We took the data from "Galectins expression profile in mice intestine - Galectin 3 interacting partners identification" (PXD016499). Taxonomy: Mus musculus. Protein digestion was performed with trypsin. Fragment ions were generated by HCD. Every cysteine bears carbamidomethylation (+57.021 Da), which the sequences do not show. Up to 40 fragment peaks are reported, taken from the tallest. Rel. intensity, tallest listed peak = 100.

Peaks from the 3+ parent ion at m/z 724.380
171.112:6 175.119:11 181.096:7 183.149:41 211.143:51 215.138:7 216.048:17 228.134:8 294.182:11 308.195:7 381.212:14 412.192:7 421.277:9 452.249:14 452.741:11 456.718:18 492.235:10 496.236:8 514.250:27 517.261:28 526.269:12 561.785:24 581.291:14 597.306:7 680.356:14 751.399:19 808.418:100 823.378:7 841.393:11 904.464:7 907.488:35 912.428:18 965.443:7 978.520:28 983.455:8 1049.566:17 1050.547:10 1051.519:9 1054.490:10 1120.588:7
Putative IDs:
  (+26)-LAPITSDPTEAAAVGAVEASFK, 0.85
Mods: an acetaldehyde adduct on the N-terminus
Cleavages seen: 14 of 21
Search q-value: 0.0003
From protein: Pyruvate kinase PKM (Pkm, P52480)
Fragment annotation: 294.182 = y2, 381.212 = y3, 452.249 = y4, 581.291 = y5, 680.356 = y6, 751.399 = y7, 808.418 = y8, 907.488 = y9, 978.520 = y10, 1049.566 = y11, 1120.588 = y12, 211.143 = b2, 308.195 = b3, 421.277 = b4, 1051.519 = b10, 904.464 = b9-H2O, 183.149 = a2, 171.112 = AV internal, 215.138 = IT internal, 228.134 = AVG internal, 514.250 = PITSD internal